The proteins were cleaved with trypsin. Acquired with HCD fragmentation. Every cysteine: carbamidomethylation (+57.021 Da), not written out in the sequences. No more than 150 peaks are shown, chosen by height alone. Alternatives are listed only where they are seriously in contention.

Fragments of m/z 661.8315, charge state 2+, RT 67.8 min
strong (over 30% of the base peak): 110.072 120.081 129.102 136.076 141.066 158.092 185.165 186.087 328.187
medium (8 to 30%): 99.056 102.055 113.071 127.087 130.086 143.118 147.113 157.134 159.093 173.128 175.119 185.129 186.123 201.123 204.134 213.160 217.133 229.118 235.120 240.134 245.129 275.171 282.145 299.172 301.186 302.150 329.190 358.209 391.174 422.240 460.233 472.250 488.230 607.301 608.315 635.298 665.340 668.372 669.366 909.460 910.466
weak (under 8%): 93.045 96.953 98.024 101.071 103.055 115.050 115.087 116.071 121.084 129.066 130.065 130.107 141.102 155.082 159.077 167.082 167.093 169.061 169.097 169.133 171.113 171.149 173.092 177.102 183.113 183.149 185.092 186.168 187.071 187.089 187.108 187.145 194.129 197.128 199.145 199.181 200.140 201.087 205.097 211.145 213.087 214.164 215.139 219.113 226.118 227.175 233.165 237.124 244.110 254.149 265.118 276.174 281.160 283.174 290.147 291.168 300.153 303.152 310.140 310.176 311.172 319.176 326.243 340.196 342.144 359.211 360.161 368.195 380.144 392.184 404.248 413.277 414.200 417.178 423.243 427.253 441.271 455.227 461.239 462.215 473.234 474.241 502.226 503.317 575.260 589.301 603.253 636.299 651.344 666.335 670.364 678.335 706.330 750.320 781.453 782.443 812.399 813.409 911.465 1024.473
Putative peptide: NALDPFGWFAGK [very strong]
Monoisotopic mass: 1321.6455 Da | Mass error: +2.2 ppm | Explained intensity: 39% | Bonds covered: 9 of 11 | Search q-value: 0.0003 | Measured neutral mass: 1321.648 Da
Fragment assignments:
120.081	immonium F
121.084	immonium F isotope
129.102	y1-H2O
130.086	y1-NH3
130.107	y1-H2O isotope
147.113	y1
158.092	a2
159.093	immonium W
169.061	b2-NH3
186.087	b2
186.123	y2-H2O
187.108	y2-NH3
204.134	y2
275.171	y3
276.174	y3 isotope
281.160	b3-H2O
282.145	b3-NH3
299.172	b3
300.153	int(ALD)
302.150	int(PFG)
303.152	int(PFG) isotope
391.174	int(FGW)
414.200	b4
417.178	int(DPFG)
422.240	y4
423.243	y4 isotope
462.215	int(GWFA)
488.230	int(PFGW)
608.315	y5
635.298	int(PFGWF)
636.299	int(PFGWF) isotope
665.340	y6
706.330	int(PFGWFA)
909.460	y8
910.466	y8 isotope
911.465	y8 2nd isotope